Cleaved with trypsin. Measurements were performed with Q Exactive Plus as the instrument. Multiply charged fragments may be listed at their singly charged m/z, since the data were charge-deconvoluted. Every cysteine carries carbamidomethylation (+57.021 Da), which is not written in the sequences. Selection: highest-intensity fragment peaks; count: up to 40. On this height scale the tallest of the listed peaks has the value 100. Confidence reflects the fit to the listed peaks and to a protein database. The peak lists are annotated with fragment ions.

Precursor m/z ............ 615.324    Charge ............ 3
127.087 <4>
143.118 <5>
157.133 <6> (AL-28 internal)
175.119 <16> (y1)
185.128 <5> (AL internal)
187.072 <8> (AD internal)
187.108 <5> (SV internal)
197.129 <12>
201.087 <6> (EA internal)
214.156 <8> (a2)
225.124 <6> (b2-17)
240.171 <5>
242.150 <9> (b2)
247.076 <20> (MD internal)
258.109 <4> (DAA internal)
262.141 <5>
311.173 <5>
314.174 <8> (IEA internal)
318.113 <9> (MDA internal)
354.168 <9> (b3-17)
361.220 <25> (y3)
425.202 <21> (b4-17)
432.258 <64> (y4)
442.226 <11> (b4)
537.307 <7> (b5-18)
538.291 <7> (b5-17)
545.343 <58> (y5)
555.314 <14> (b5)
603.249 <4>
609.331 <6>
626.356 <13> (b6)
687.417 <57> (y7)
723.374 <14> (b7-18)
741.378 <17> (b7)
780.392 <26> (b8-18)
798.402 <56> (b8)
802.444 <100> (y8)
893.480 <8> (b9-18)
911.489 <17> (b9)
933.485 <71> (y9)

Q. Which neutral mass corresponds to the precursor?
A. Take the m/z, subtract 1.00728, multiply what remains by 3, and you get 1842.950 Da.

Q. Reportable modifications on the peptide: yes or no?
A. None to report.

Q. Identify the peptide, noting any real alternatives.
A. QIEALADGIMDAALASVR
Certainty: 99%
Alternative assignments: n/a

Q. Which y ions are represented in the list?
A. y1, y3, y4, y5, y7, y8 and y9.

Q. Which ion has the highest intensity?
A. The signal at m/z 802.444 corresponds to y8, namely the last 8 residues (DAALASVR), charge 1+.

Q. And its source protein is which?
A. Glutathione S-transferase (HWQ14_05965, A0A7H8UBM1), residues 92 to 109.